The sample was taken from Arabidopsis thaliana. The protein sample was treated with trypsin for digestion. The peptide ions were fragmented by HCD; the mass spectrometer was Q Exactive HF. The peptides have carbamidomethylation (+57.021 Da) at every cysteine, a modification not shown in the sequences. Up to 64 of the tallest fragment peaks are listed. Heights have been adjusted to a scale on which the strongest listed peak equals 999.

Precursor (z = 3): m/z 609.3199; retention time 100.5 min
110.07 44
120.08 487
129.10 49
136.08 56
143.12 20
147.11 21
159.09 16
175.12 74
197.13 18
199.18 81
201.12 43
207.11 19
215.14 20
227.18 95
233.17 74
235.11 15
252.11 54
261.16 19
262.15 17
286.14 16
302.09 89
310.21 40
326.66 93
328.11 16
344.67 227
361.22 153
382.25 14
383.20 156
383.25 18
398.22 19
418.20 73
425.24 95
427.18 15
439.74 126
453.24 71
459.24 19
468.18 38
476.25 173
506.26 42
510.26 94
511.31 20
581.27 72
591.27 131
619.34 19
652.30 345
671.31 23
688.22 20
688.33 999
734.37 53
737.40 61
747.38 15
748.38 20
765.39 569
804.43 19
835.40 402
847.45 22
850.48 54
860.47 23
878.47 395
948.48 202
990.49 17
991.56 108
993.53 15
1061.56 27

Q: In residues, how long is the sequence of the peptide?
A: 16 residues in total.

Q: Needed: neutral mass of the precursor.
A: The neutral mass is 1824.938 Da, from (m/z − 1.00728) × 3.

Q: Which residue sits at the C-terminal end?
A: Arginine (R)

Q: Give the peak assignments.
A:
* 110.07 = H immonium
* 120.08 = F immonium
* 175.12 = y1
* 199.18 = int(LL-CO)
* 227.18 = int(LL)
* 233.17 = int(LF-CO)
* 252.11 = b2
* 261.16 = int(LF)
* 262.15 = y2
* 326.66 = b6 2+
* 328.11 = int(PDD)
* 344.67 = y6 2+
* 361.22 = y3
* 383.20 = b7 2+
* 418.20 = y7 2+
* 427.18 = int(PDDV)
* 439.74 = b8 2+
* 468.18 = b4
* 476.25 = y4
* 581.27 = b5
* 591.27 = y5
* 652.30 = b6
* 688.33 = y6
* 737.40 = a7
* 747.38 = b7-H2O
* 765.39 = b7
* 835.40 = y7
* 850.48 = a8
* 860.47 = b8-H2O
* 878.47 = b8
* 948.48 = y8
* 991.56 = b9
* 1061.56 = y9

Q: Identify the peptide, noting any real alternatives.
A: HNSEIALLLFPDDVSR (99%)

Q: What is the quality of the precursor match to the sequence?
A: The computed m/z is 609.3196; the error is therefore +0.5 ppm.

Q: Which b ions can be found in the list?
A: b2, b4, b5, b6, b7, b8 and b9.

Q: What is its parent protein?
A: Haloacid dehalogenase-like hydrolase domain-containing protein Sgpp (SGPP, Q9ZVJ5), residues 72 to 87; it is shared, with other genes numbering 2.